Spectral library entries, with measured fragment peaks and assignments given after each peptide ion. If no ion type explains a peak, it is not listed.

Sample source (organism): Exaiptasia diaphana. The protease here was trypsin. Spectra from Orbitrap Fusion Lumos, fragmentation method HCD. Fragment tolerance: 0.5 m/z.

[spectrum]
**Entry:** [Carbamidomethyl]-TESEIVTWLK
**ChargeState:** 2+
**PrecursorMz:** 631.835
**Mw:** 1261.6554
Ion m/z | Intensity (%) | annotation
129.11 | 65 | y_1-H2O
131.10 | 54 | a_1
147.15 | 43 | y_1
242.20 | 32 | y_2-H2O
260.16 | 74 | a_2 or y_2
270.20 | 18 | b_2-H2O
288.19 | 40 | b_2
357.26 | 46 | b_3-H2O
446.28 | 23 | y_3
486.22 | 19 | b_4-H2O
504.23 | 22 | b_4
547.36 | 31 | y_4
646.43 | 35 | y_5
759.55 | 28 | y_6
799.47 | 22 | b_7-H2O
888.57 | 25 | y_7
975.60 | 100 | y_8
1104.63 | 21 | y_9
Match probability: 85%

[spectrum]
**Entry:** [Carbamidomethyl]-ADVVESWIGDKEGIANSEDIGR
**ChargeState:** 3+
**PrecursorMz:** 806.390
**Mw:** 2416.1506
Ion m/z | Intensity (%) | annotation
129.21 | 34 | b_1
159.13 | 15 | immonium W
175.18 | 22 | y_1
216.15 | 23 | a_2
244.11 | 100 | b_2
315.23 | 15 | a_3
343.20 | 53 | b_3
345.24 | 28 | y_3
442.30 | 14 | b_4
460.36 | 14 | y_4
571.34 | 14 | b_5
629.37 | 14 | b_11^2+
676.42 | 19 | y_6
702.46 | 52 | y_13^2+
713.51 | 14 | b_13-H2O^2+
731.03 | 24 | y_14^2+
787.56 | 23 | y_15^2+
790.41 | 21 | y_7
861.47 | 38 | y_8
862.47 | 22 | y_8 M+1
880.75 | 27 | y_16^2+
979.63 | 17 | b_18^2+ or y_18-H2O^2+
988.76 | 38 | y_18^2+
1031.58 | 37 | y_10
1032.54 | 22 | y_10 M+1
1037.98 | 22 | y_19^2+
1160.60 | 21 | y_11
Match probability: 85%

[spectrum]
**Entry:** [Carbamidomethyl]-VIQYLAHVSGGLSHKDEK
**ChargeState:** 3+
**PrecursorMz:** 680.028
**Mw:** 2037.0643
Ion m/z | Intensity (%) | annotation
129.20 | 100 | a_1 or y_1-H2O
136.10 | 19 | immonium Y
147.11 | 17 | y_1
157.15 | 15 | b_1
242.25 | 55 | a_2
258.23 | 13 | y_2-H2O
270.23 | 15 | b_2
276.19 | 10 | y_2
391.24 | 10 | y_3
519.30 | 9 | y_4
647.28 | 11 | y_12^2+
743.50 | 9 | y_6
885.28 | 30 | y_16^2+
913.51 | 16 | y_8
914.54 | 11 | y_8 M+1
941.78 | 19 | y_17^2+
970.54 | 8 | y_9
1057.59 | 17 | y_10
1058.61 | 10 | y_10 M+1
1156.70 | 11 | y_11
Match probability: 90%